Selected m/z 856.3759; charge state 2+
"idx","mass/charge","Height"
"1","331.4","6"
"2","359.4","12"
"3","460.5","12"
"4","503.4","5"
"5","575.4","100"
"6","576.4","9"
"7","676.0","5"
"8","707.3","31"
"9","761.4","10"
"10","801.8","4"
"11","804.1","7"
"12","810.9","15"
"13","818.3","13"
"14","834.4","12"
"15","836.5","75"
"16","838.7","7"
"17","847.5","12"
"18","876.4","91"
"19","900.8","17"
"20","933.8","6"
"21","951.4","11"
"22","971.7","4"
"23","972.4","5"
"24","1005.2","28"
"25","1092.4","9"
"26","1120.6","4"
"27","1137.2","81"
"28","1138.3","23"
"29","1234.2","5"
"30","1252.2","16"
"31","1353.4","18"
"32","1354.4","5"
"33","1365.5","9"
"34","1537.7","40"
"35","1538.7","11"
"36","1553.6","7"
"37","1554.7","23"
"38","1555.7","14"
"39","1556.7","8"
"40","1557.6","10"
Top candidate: (tmt)-ETDWDESC(cam)LGDR
Reliability: 0.99
Mods: a TMT 6/10/11-plex tag on the N-terminus and carbamidomethylation on C8
Calculated monoisotopic mass: 1710.7358 Da
Intensity explained: 80%
Bond coverage: 8 of 11
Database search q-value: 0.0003
Protein: Protein mab-21-like 2 (MAB21L2, Q9Y586)
Protein positions: 288-299
Organism: Homo sapiens
Observed mass: 1710.737 Da
Peak annotations:
331.4	a1+
359.4	b1+
460.5	y4+ or b2+
575.4	b3+
576.4	b3+ isotope
707.3	y6+
761.4	b4+
818.3	y7-H2O+
836.5	y7+
847.5	p-H2O++
876.4	b5+
951.4	y8+
1005.2	b6+
1092.4	b7+
1120.6	y9-NH3+
1137.2	y9+
1138.3	y9+ isotope
1252.2	y10+ or b8+
1353.4	y11+
1354.4	y11+ isotope
1365.5	b9+
1537.7	b11+
1538.7	b11+ isotope

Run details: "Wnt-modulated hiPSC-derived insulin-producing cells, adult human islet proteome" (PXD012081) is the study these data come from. The sample material stems from Homo sapiens. Sample conditions: run type: fraction series; material: hiPSC-derived pancreatic endocrine cells and adult pancreatic islets (mixed in TMT pool); extract: basic pH reversed-phase peptide fraction. Digestion: trypsin. The instrument in this experiment was Orbitrap Fusion; ions were fragmented by CID. The fragment scans are low resolution (about ±0.5 m/z).